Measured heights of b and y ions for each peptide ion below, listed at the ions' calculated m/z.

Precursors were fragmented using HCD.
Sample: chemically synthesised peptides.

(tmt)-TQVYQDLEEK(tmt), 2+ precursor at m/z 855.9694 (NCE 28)
<pre>
mz 331.218 abund 52 <b1>
mz 376.276 abund 74 <y1>
mz 459.276 abund 64 <b2>
mz 505.318 abund 64 <y2>
mz 558.345 abund 81 <b3>
mz 634.361 abund 30 <y3>
mz 721.408 abund 38 <b4>
mz 747.445 abund 100 <y4>
mz 849.467 abund 31 <b5>
mz 862.472 abund 38 <y5>
mz 964.494 abund 100 <b6>
mz 990.531 abund 28 <y6>
mz 1077.578 abund 15 <b7>
mz 1153.594 abund 44 <y7>
mz 1206.620 abund 22 <b8>
mz 1252.662 abund 17 <y8>
mz 1335.663 abund 22 <b9>
mz 1380.721 abund 17 <y9>
</pre>

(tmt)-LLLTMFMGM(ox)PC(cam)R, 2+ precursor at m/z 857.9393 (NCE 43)
<pre>
mz 175.119 abund 31 <y1>
mz 335.150 abund 3 <y2>
mz 343.254 abund 100 <b1>
mz 432.202 abund 27 <y3>
mz 456.338 abund 64 <b2>
mz 569.422 abund 35 <b3>
mz 670.470 abund 37 <b4>
mz 801.511 abund 25 <b5>
mz 948.579 abund 15 <b6>
mz 1079.620 abund 6 <b7>
mz 1136.641 abund 7 <b8>
</pre>

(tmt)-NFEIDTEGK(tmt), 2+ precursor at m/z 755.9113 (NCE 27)
<pre>
mz 344.213 abund 48 <b1>
mz 376.276 abund 17 <y1>
mz 433.297 abund 64 <y2>
mz 491.282 abund 26 <b2>
mz 562.340 abund 13 <y3>
mz 620.324 abund 58 <b3>
mz 663.387 abund 100 <y4>
mz 733.408 abund 32 <b4>
mz 778.414 abund 39 <y5>
mz 848.435 abund 71 <b5>
mz 891.498 abund 22 <y6>
mz 949.483 abund 4 <b6>
mz 1020.541 abund 11 <y7>
mz 1078.525 abund 16 <b7>
mz 1167.609 abund 12 <y8>
</pre>

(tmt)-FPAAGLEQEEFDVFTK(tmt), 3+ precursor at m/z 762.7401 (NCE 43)
<pre>
mz 376.276 abund 49 <y1>
mz 377.239 abund 49 <b1>
mz 474.291 abund 5 <b2>
mz 477.323 abund 61 <y2>
mz 545.328 abund 30 <b3>
mz 616.366 abund 29 <b4>
mz 624.392 abund 59 <y3>
mz 673.387 abund 100 <b5>
mz 723.460 abund 15 <y4>
mz 786.471 abund 45 <b6>
mz 838.487 abund 17 <y5>
mz 915.514 abund 37 <b7>
mz 985.556 abund 5 <y6>
mz 1043.572 abund 11 <b8>
mz 1114.598 abund 3 <y7>
mz 1172.615 abund 4 <b9>
</pre>

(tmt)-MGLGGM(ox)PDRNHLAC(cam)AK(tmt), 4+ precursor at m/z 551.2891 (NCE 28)
<pre>
mz 224.160 abund 1 <y2(2+)>
mz 304.175 abund 23 <y3(2+)>
mz 339.694 abund 10 <y4(2+)>
mz 376.276 abund 36 <y1>
mz 396.236 abund 6 <y5(2+)>
mz 400.227 abund 6 <y8(3+)>
mz 418.232 abund 3 <b2>
mz 447.313 abund 51 <y2>
mz 470.921 abund 8 <y10(3+)>
mz 471.231 abund 55 <b11(3+)>
mz 508.925 abund 47 <b12(3+)>
mz 532.604 abund 71 <b13(3+)>
mz 557.947 abund 2 <y13(3+)>
mz 585.948 abund 18 <b14(3+)>
mz 588.338 abund 2 <b4>
mz 607.344 abund 76 <y3>
mz 609.627 abund 5 <b15(3+)>
mz 637.813 abund 10 <b10(2+)>
mz 645.359 abund 21 <b5>
mz 678.381 abund 75 <y4>
mz 705.877 abund 33 <y10(2+)>
mz 706.342 abund 100 <b11(2+)>
mz 762.884 abund 10 <b12(2+)>
mz 791.465 abund 3 <y5>
mz 792.395 abund 2 <b6>
mz 798.403 abund 5 <b13(2+)>
mz 1004.474 abund 2 <b8>
</pre>

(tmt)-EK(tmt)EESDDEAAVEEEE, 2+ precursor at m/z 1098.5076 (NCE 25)
<pre>
mz 148.060 abund 6 <y1>
mz 277.103 abund 6 <y2>
mz 359.213 abund 6 <b1>
mz 406.146 abund 6 <y3>
mz 535.188 abund 11 <y4>
mz 634.257 abund 9 <y5>
mz 646.325 abund 24 <b7(2+)>
mz 705.294 abund 7 <y6>
mz 710.846 abund 15 <b8(2+)>
mz 716.471 abund 2 <b2>
mz 746.364 abund 24 <b9(2+)>
mz 776.331 abund 4 <y7>
mz 781.883 abund 78 <b10(2+)>
mz 831.417 abund 100 <b11(2+)>
mz 845.513 abund 4 <b3>
mz 895.938 abund 67 <b12(2+)>
mz 905.373 abund 7 <y8>
mz 960.460 abund 54 <b13(2+)>
mz 974.556 abund 5 <b4>
mz 1024.981 abund 62 <b14(2+)>
mz 1061.588 abund 1 <b5>
mz 1176.615 abund 8 <b6>
mz 1291.642 abund 8 <b7>
mz 1420.684 abund 2 <b8>
mz 1491.722 abund 2 <b9>
mz 1661.827 abund 2 <b11>
</pre>

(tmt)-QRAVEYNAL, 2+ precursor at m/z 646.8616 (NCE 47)
<pre>
mz 132.102 abund 38 <y1>
mz 203.139 abund 17 <y2>
mz 317.182 abund 1 <y3>
mz 342.721 abund 17 <b4(2+)>
mz 358.229 abund 30 <b1>
mz 407.243 abund 100 <b5(2+)>
mz 488.774 abund 15 <b6(2+)>
mz 514.330 abund 15 <b2>
mz 545.796 abund 21 <b7(2+)>
mz 581.314 abund 2 <b8(2+)>
mz 585.367 abund 8 <b3>
mz 684.435 abund 9 <b4>
mz 813.478 abund 29 <b5>
mz 976.541 abund 6 <b6>
mz 1090.584 abund 5 <b7>
</pre>

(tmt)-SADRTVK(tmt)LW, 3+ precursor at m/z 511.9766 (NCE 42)
<pre>
mz 205.097 abund 24 <y1>
mz 317.202 abund 17 <b1>
mz 318.181 abund 13 <y2>
mz 330.187 abund 22 <b4(2+)>
mz 380.711 abund 6 <b5(2+)>
mz 388.239 abund 28 <b2>
mz 430.245 abund 5 <b6(2+)>
mz 503.266 abund 100 <b3>
mz 516.332 abund 48 <y6(2+)>
mz 609.364 abund 10 <y8(2+)>
mz 659.367 abund 6 <b4>
mz 675.439 abund 42 <y3>
mz 760.415 abund 3 <b5>
mz 774.508 abund 19 <y4>
mz 859.484 abund 29 <b6>
mz 875.555 abund 29 <y5>
</pre>

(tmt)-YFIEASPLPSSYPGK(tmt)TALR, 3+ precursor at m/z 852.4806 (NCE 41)
<pre>
mz 175.119 abund 28 <y1>
mz 288.203 abund 3 <y2>
mz 359.240 abund 7 <y3>
mz 393.234 abund 74 <b1>
mz 460.288 abund 6 <y4>
mz 486.314 abund 19 <y7(2+)>
mz 540.302 abund 100 <b2>
mz 567.845 abund 4 <y8(2+)>
mz 653.386 abund 76 <b3>
mz 654.877 abund 4 <y10(2+)>
mz 703.404 abund 24 <y11(2+)>
mz 782.429 abund 96 <b4>
mz 853.466 abund 67 <b5>
mz 874.567 abund 3 <y6>
mz 940.498 abund 48 <b6>
mz 971.620 abund 30 <y7>
mz 1048.577 abund 4 <b15(2+)>
mz 1134.683 abund 6 <y8>
mz 1150.635 abund 6 <b8>
mz 1221.715 abund 6 <y9>
mz 1308.747 abund 7 <y10>
mz 1405.800 abund 23 <y11>
</pre>